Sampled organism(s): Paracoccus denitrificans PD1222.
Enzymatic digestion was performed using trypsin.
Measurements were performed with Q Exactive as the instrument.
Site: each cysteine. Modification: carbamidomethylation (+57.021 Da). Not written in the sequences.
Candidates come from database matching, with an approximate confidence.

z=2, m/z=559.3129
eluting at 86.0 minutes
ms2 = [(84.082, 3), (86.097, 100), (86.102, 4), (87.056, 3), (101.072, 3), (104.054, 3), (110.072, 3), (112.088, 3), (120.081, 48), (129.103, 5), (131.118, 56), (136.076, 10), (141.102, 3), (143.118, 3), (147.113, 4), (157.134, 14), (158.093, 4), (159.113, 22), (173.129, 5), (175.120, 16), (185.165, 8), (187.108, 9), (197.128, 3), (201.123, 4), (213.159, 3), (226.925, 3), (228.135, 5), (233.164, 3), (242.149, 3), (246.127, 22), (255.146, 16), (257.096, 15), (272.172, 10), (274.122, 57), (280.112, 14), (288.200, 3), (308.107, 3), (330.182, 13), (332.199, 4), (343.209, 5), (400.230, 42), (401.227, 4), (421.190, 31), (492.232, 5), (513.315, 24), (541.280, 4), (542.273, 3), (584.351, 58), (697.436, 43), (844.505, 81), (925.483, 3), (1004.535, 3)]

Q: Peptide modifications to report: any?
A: No reportable modification.

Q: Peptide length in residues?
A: Residues: 10.

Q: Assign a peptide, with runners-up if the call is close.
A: LCFLALGAPR
Posterior probability: 0.99

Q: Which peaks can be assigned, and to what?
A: 175.120 = y1, 272.172 = y2, 343.209 = y3, 400.230 = y4, 513.315 = y5, 584.351 = y6, 697.436 = y7, 844.505 = y8, 1004.535 = y9, 274.122 = b2, 421.190 = b3, 158.093 = y1-NH3, 255.146 = y2-NH3, 246.127 = a2, 242.149 = internal-ALG, 280.112 = internal-CF-CO, 308.107 = internal-CF, 332.199 = internal-FLA, 86.097 = imm(L/I), 112.088 = imm(R-NH3), 120.081 = imm(F)

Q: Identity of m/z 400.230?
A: At m/z 400.230 the ion is y4, which denotes the last 4 residues (GAPR), charge 1+.

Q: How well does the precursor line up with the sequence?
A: The expected m/z is 559.3130, making the error -0.1 ppm.